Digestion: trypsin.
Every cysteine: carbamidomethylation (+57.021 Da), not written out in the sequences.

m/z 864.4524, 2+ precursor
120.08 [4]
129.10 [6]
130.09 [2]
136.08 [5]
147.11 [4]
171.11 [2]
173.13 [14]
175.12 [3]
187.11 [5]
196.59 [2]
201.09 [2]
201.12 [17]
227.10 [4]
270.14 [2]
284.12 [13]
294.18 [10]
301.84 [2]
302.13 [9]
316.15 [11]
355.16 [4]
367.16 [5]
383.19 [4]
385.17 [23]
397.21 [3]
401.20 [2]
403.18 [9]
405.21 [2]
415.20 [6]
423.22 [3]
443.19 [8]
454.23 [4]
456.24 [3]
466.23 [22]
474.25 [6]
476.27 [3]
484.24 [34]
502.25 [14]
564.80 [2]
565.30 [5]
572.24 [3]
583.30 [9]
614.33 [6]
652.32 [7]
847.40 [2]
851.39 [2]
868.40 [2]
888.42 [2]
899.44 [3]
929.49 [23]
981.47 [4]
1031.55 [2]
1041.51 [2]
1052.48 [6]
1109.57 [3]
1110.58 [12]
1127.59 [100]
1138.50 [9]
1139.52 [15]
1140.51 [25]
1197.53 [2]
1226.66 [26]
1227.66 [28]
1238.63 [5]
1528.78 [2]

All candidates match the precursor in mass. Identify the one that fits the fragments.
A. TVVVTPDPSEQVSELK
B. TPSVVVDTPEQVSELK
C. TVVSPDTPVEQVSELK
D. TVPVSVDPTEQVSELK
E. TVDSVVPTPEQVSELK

Select E (TVDSVVPTPEQVSELK). b and y ions matched in the spectrum: 3 for A, 3 for B, 3 for C, 3 for D and 9 for E.

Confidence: 90%
Peak annotations:
y1-H2O	129.10
y1-NH3	130.09
y1	147.11
a2	173.13
int SV	187.11
b2	201.12
int PE	227.10
int VDS-H2O	284.12
int VDS	302.13
b3	316.15
int PEQ	355.16
b4-H2O	385.17
int VDSV	401.20
b4	403.18
int PEQV	454.23
y8-H2O 2+	456.24
a5	474.25
y4	476.27
b5-H2O	484.24
b5	502.25
b6-H2O	583.30
y8	929.49
y10-NH3	1110.58
y10	1127.59
y11	1226.66
y11 isotope	1227.66